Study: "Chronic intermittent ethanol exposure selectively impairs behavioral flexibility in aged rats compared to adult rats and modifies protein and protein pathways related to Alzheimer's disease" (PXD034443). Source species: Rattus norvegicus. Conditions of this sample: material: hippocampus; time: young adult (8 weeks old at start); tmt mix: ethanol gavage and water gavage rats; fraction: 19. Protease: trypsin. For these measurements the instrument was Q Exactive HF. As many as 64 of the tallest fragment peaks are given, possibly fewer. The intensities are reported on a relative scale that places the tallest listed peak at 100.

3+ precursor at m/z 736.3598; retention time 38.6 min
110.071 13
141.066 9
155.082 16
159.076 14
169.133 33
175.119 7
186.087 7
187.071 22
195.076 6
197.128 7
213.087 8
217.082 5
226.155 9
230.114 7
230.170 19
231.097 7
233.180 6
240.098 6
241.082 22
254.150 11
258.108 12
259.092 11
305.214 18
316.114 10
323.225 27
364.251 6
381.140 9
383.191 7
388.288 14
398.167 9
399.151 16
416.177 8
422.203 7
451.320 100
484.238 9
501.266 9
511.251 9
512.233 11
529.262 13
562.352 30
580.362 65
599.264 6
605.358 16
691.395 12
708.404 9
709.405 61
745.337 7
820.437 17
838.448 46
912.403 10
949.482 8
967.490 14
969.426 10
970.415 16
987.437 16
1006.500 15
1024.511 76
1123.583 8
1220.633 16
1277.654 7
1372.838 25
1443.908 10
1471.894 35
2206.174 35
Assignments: 451.320 (y1) | 1024.511 (y6) | 580.362 (y2) | 709.405 (y3) | 838.448 (y4) | 169.133 (PV-CO internal) | 562.352 (y2-H2O) | 187.071 (EG internal) | 241.082 (b2-NH3) | 305.214 (whole tag) | 820.437 (y4-H2O) | 987.437 (b10) | 970.415 (b10-NH3) | 1220.633 (y8) | 155.082 (GP internal) | 399.151 (b4-NH3) | 1006.500 (y6-H2O) | 967.490 (y5) | 159.076 (TG internal) | 529.262 (b5) | 258.108 (b2) | 691.395 (y3-H2O) | 512.233 (b5-NH3) | 254.150 (GPV internal) | 259.092 (EE internal) | 969.426 (b10-H2O) | 316.114 (GEE internal) | 912.403 (b9-H2O) | 398.167 (b4-H2O) | 511.251 (b5-H2O) | 141.066 (TG-H2O internal) | 501.266 (a5) | 1123.583 (y7) | 416.177 (b4) | 949.482 (y5-H2O) | 213.087 (ET-H2O internal) | 230.114 (a2) | 1277.654 (y9) | 186.087 (GQ internal) | 383.191 (PVGE internal) | 745.337 (b7) | 197.128 (PV internal) | 231.097 (ET internal) | 599.264 (b6-NH3) | 240.098 (b2-H2O) | 217.082 (SE internal)
Candidate sequences: {"QETGISEGQGPVGEEEEK(tmtpro)": "secure, 99%"}
Formula: C85[13C]7H148N22[15N]2O38 | Theoretical neutral mass: 2206.0562 Da | Mass error: +0.6 ppm | Residues the ladder does not order: Q1-E2, T3-G4, S6-E7, G8-Q9